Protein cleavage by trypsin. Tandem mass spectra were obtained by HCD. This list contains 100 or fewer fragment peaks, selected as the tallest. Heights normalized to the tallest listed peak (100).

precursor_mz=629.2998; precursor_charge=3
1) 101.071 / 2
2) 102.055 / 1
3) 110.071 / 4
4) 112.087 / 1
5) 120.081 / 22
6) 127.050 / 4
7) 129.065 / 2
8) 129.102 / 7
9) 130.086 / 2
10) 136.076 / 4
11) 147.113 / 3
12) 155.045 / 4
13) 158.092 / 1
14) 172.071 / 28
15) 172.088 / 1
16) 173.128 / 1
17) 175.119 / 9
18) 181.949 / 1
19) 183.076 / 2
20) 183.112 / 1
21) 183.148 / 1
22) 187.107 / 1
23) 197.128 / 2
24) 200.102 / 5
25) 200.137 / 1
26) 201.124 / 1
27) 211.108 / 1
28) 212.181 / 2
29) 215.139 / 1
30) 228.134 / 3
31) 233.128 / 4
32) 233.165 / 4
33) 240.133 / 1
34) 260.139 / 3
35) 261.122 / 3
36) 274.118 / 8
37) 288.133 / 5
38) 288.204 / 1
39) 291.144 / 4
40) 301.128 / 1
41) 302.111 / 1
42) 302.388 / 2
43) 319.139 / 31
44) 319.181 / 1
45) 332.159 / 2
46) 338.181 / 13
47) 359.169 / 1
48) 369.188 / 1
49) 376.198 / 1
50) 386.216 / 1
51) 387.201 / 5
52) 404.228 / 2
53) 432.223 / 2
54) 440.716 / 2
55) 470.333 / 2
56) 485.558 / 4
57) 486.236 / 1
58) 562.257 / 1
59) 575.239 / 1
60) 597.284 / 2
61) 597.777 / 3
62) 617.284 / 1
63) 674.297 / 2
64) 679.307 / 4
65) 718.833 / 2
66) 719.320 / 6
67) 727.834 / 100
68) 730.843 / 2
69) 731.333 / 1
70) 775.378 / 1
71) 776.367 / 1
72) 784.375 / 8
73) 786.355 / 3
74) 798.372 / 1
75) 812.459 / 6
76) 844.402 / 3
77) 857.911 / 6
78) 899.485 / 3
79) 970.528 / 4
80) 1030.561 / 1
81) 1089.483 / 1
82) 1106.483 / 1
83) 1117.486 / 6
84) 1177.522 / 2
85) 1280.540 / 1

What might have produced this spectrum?
GNFIPYANEERQEYR
Confidence in the match: 99%
Alternative assignments: none

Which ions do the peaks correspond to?
y1 175.119, y2 338.181, y5²⁺ 376.198, y6²⁺ 440.716, y8²⁺ 562.257, y9²⁺ 597.777, y10²⁺ 679.307, y11²⁺ 727.834, y12²⁺ 784.375, y13²⁺ 857.911, b2 172.071, b3 319.139, b4 432.223, y1-NH3 158.092, y8-NH3 1106.483, y9-NH3 1177.522, y11-H2O²⁺ 718.833, y11-NH3²⁺ 719.320, y12-H2O²⁺ 775.378, b2-NH3 155.045, b3-H2O 301.128, b3-NH3 302.111, b10-H2O 1117.486, a3 291.144, a4 404.228, internal-PY-CO 233.128, internal-PY 261.122, internal-PYA 332.159, internal-PYANE 575.239, immonium Q 101.071, immonium E 102.055, immonium R-NH3 112.087, immonium F 120.081, immonium Y 136.076

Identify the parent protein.
ATP-binding cassette sub-family A member 2 (Abca2, P41234, Mus musculus), residues 1502 to 1516.

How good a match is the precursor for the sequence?
Taking 629.2991 as the calculated m/z, the error equals +1.1 ppm.

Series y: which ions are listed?
y1, y2, y5, y6, y8, y9, y10, y11, y12 and y13.

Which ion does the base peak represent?
The identity of the m/z 727.834 peak is y11²⁺: the last 11 residues (PYANEERQEYR), charge 2+.